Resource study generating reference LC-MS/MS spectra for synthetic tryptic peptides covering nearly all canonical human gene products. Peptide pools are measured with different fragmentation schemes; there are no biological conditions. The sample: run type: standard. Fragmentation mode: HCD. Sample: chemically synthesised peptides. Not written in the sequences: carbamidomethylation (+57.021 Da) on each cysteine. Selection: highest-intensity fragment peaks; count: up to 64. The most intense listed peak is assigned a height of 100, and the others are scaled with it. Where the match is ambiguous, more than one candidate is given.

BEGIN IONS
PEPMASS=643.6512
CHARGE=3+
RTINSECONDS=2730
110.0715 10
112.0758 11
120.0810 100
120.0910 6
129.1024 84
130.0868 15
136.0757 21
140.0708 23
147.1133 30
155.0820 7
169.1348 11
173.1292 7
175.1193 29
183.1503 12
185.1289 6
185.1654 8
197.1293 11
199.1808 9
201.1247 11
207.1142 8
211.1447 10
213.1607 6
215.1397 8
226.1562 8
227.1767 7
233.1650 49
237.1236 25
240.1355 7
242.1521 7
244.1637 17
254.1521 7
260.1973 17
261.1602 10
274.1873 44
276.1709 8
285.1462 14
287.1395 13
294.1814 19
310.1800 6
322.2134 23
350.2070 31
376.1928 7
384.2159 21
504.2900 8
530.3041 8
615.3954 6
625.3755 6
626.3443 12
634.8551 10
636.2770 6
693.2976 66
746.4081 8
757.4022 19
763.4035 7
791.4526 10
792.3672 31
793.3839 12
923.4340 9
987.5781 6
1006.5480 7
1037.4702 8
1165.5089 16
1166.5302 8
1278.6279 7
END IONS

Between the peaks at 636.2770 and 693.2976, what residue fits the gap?
Here the gap is 57.0206, a match for glycine (G) with its residue mass of 57.0215.

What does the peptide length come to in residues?
16 residues in total.

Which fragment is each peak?
120.0810 (immonium F); 175.1193 (y1); 233.1650 (a2); 261.1602 (b2); 274.1873 (y2); 636.2770 (y5); 693.2976 (y6); 792.3672 (y7); 1165.5089 (y10)

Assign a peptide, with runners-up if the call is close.
FLDFKIQNMVGSCDVR
ID confidence: high, 99%